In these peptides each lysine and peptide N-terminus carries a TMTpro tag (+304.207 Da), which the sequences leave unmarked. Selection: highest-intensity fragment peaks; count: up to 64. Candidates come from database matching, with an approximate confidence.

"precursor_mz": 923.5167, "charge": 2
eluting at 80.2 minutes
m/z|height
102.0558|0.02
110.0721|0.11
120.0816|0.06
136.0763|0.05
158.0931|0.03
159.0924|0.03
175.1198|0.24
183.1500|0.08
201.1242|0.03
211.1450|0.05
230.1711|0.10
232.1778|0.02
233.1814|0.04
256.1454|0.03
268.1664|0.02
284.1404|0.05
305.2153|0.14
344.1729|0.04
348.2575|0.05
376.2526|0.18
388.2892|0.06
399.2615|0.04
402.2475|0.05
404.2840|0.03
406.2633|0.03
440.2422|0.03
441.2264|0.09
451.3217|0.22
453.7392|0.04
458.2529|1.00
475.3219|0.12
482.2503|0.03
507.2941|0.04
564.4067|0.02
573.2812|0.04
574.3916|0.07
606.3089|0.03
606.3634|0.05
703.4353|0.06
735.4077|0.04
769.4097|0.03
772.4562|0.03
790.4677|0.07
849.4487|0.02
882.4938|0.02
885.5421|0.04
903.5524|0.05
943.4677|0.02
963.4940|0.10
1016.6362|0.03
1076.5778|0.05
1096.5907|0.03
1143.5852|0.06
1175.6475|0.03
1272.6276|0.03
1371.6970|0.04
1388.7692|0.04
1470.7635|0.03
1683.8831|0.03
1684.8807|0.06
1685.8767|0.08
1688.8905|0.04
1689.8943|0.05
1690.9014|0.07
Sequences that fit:
#1 AVVESLLQEDPWR (prob. 0.90)
Modified residues: only the fixed ones
Formula: C77[13C]7H133N19[15N]2O25
Theoretical neutral mass: 1844.9957 Da
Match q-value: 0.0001
Source protein: Hepatocyte nuclear factor 1-alpha (Hnf1a, P22361)
Position in protein: 102-114
Species: Mus musculus
Order not shown by the fragments: Q8-E9, P11-W12
What each peak is: immonium E at 102.0558, y1-NH3 at 158.0931, immonium W at 159.0924, y1 at 175.1198, int(SL) at 201.1242, int(PW-CO) at 256.1454, int(PW) at 284.1404, intact tag at 305.2153, y2-NH3 at 344.1729, a1 at 348.2575, b1 at 376.2526, y3-H2O at 440.2422, y3-NH3 at 441.2264, y3 at 458.2529, b2 at 475.3219, y4 at 573.2812, b3 at 574.3916, b4 at 703.4353, b5-H2O at 772.4562, b5 at 790.4677, b6-H2O at 885.5421, b6 at 903.5524, y7 at 943.4677, b7 at 1016.6362, y9 at 1143.5852, y10 at 1272.6276, y11 at 1371.6970, b10 at 1388.7692, y12 at 1470.7635

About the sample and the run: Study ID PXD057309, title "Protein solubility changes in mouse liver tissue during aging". Sample organism: Mus musculus. Recorded for this sample: run type: fraction series; material: liver; fraction: 48. Protein digestion was performed with trypsin. Which instrument and fragmentation? Orbitrap Exploris 480 and HCD.